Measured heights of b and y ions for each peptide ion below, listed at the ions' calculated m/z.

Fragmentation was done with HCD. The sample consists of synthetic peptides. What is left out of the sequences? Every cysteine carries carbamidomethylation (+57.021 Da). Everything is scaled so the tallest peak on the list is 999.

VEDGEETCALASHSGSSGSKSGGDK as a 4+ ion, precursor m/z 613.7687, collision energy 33
147.11 : 391 y1
229.12 : 736 b2
344.15 : 133 b3
376.18 : 84 y4
463.21 : 270 y5
527.24 : 213 y12^2+
564.93 : 154 y18^3+
595.77 : 386 y13^2+
598.61 : 196 y19^3+
639.29 : 611 y14^2+
674.81 : 999 y15^2+
678.34 : 233 y7
703.64 : 108 y22^3+
731.35 : 917 y16^2+
735.36 : 122 y8
766.87 : 566 y17^2+
846.88 : 641 y18^2+
897.41 : 749 y19^2+
961.93 : 248 y20^2+
966.45 : 310 y11
1026.45 : 169 y21^2+
1053.48 : 369 y12

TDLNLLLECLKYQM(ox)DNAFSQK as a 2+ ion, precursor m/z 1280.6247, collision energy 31
147.11 : 73 y1
217.08 : 171 b2
275.17 : 149 y2
330.17 : 200 b3
362.20 : 679 y3
444.21 : 580 b4
509.27 : 438 y4
557.29 : 999 b5
580.31 : 200 y5
670.38 : 543 b6
694.35 : 465 y6
783.46 : 207 b7
809.38 : 223 y7
912.50 : 159 b8
945.94 : 132 y15^2+
956.41 : 184 y8
1002.48 : 163 y16^2+
1026.49 : 72 b17^2+
1059.02 : 138 y17^2+
1072.53 : 85 b9
1084.47 : 212 y9
1172.59 : 165 y19^2+
1185.62 : 93 b10
1247.54 : 484 y10
1375.63 : 293 y11
1476.78 : 134 b12
1488.72 : 133 y12
1604.84 : 141 b13
1648.75 : 244 y13
1777.79 : 175 y14
1890.87 : 224 y15

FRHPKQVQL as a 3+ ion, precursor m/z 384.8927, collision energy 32
132.10 : 440 y1
221.12 : 175 b3^2+
304.18 : 586 b2
333.70 : 287 b5^2+
397.72 : 999 b6^2+
441.24 : 793 b3
447.26 : 262 b7^2+
511.29 : 29 b8^2+
538.29 : 94 b4
615.38 : 10 y5
666.38 : 233 b5
794.44 : 90 b6

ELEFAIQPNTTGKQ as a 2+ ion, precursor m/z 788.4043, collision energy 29
147.08 : 100 y1
243.13 : 177 b2
275.17 : 34 y2
332.19 : 130 y3
372.18 : 167 b3
433.24 : 117 y4
437.22 : 5 y8^2+
493.77 : 4 y9^2+
519.24 : 52 b4
529.29 : 5 y10^2+
534.29 : 63 y5
590.28 : 177 b5
602.82 : 12 y11^2+
648.33 : 32 y6
667.34 : 8 y12^2+
703.37 : 65 b6
715.37 : 20 b13^2+
745.38 : 999 y7
831.42 : 28 b7
873.44 : 114 y8
986.53 : 160 y9
1057.56 : 171 y10
1204.63 : 124 y11
1244.62 : 4 b11
1301.64 : 4 b12
1333.67 : 63 y12
1429.73 : 4 b13